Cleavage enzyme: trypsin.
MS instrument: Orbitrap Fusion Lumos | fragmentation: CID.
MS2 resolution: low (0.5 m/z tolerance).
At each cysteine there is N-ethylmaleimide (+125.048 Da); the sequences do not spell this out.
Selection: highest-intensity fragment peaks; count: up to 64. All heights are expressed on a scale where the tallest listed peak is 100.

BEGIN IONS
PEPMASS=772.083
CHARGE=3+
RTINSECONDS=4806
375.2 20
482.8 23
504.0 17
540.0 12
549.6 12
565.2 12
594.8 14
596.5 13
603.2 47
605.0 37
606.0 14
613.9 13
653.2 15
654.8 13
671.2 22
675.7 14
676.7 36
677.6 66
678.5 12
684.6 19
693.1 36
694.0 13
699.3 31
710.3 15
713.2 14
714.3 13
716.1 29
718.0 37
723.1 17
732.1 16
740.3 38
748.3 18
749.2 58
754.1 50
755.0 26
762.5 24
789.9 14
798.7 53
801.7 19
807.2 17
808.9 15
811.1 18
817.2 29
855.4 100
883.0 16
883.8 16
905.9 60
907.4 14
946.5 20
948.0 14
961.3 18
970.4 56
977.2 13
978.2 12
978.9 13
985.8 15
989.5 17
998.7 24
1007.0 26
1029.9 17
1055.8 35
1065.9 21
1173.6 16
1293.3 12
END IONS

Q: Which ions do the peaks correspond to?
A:
- b10 2+, 482.8
- y5, 504.0
- b12 2+, 603.2
- y6, 605.0
- y6 M+1, 606.0
- y12 2+ or b13-H2O 2+, 675.7
- b13 2+, 684.6
- y7, 718.0
- b7, 723.1
- b14-H2O 2+, 740.3
- b14 2+, 749.2
- b15-H2O 2+, 789.9
- b15 2+, 798.7
- y8, 817.2
- b16 2+, 855.4
- b17 2+, 905.9
- b9, 907.4
- y9 or b10-H2O, 946.5
- b18 2+, 970.4
- b19 2+, 998.7
- b20 2+, 1055.8

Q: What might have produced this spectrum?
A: RPGVVTLPSGLQYEVITEGNGK
Chance of being right: 0.99

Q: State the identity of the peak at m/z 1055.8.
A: The peak at m/z 1055.8 is the ion b20 2+, which here means the first 20 residues (RPGVVTLPSGLQYEVITEGN), charge 2+.